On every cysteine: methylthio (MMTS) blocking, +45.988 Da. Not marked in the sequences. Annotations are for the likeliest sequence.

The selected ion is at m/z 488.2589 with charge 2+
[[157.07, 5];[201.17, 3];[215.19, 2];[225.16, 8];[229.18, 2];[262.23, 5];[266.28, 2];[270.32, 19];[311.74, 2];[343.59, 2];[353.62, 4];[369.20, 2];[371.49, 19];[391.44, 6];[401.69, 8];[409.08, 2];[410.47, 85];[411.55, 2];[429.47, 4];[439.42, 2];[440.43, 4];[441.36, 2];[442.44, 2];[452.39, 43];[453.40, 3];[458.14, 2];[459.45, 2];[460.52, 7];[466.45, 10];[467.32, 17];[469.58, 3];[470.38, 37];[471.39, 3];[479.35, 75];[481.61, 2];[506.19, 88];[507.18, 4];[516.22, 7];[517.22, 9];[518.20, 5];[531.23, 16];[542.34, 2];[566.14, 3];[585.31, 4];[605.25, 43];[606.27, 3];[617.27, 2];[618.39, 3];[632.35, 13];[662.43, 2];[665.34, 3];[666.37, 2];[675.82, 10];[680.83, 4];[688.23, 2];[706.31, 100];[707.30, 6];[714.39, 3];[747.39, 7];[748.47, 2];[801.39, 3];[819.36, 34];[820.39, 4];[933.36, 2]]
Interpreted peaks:
262.23: y2
270.32: b3
371.49: b4
391.44: y3
410.47: y7^2
452.39: b5-H2O
453.40: b5-H2O M+1
470.38: b5
471.39: b5 M+1
479.35: prec-H2O^2
506.19: y4
507.18: y4 M+1
585.31: b6
605.25: y5
606.27: y5 M+1
706.31: y6
707.30: y6 M+1
714.39: b7
819.36: y7
820.39: y7 M+1
Proposed sequence: GVITVDESR
Confidence: 99%
Other candidates: none
Modified residues: none | Theoretical neutral mass: 974.5033 Da | Mass error: -0.0 ppm | Share of listed intensity explained: 75% | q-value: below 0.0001 | Observed mass: 974.503 Da | Order not shown by the fragments: G1-V2, S8-R9

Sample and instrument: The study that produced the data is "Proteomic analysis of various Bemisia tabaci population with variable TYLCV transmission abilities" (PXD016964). Biological source: Bemisia tabaci. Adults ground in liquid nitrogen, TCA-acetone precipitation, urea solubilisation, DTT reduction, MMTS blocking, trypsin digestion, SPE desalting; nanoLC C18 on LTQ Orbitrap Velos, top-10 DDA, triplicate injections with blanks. The sample: material: whole adult insects; medium: cotton seedlings. Digested with trypsin. Spectra were acquired on LTQ Orbitrap Velos. Fragment tolerance: 0.5 m/z.